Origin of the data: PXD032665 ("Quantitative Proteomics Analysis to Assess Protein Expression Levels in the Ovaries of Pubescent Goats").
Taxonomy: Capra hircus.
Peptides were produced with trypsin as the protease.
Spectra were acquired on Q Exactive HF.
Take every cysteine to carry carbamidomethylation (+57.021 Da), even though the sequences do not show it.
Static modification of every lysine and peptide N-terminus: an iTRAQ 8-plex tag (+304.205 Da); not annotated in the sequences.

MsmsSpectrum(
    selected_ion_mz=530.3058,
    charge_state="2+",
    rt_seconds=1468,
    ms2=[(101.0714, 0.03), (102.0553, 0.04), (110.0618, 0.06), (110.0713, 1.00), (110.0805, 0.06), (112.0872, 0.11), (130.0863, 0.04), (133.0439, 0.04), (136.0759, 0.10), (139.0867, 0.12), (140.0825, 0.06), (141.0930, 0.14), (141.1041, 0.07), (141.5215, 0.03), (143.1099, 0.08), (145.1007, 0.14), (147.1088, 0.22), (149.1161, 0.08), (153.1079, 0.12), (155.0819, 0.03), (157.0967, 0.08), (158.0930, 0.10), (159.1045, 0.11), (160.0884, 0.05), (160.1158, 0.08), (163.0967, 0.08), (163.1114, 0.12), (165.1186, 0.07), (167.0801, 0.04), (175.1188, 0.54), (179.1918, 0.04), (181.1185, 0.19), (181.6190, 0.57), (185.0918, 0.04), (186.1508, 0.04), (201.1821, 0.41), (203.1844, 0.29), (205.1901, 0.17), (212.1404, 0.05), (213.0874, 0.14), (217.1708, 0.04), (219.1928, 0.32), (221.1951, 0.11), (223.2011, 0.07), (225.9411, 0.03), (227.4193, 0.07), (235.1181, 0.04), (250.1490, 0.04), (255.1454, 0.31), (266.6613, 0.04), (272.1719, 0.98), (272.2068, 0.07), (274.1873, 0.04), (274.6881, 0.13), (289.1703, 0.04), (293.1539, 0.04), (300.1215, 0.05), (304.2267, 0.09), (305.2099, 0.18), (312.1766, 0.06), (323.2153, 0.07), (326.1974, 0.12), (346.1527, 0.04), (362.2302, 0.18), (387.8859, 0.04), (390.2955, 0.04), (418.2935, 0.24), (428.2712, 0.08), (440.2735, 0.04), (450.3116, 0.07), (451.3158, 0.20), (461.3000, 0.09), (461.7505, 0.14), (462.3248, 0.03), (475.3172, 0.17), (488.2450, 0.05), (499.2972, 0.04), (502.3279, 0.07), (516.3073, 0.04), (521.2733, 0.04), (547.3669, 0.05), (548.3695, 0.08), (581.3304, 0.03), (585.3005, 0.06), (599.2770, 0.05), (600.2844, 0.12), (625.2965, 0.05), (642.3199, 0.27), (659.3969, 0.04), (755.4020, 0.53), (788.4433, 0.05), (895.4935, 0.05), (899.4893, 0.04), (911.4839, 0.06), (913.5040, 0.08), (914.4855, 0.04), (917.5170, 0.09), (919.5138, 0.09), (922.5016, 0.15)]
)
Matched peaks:
- 272.1719: y2
- 175.1188: y1
- 255.1454: y2-NH3
- 642.3199: y6
- 418.2935: b1
- 305.2099: tag ion
- 475.3172: b2
- 112.0872: R-NH3 immonium
- 158.0930: y1-NH3
- 585.3005: y5
- 625.2965: y6-NH3
- 488.2450: y4
- 788.4433: b5
- 102.0553: E immonium
- 659.3969: b4
- 390.2955: a1
- 293.1539: y5++
Assignment: LGPSEPR
Probability correct: 98%
Modifications: only the fixed ones
Formula: C39[13C]7H78N13[15N]O14
Mass error: -5.3 ppm
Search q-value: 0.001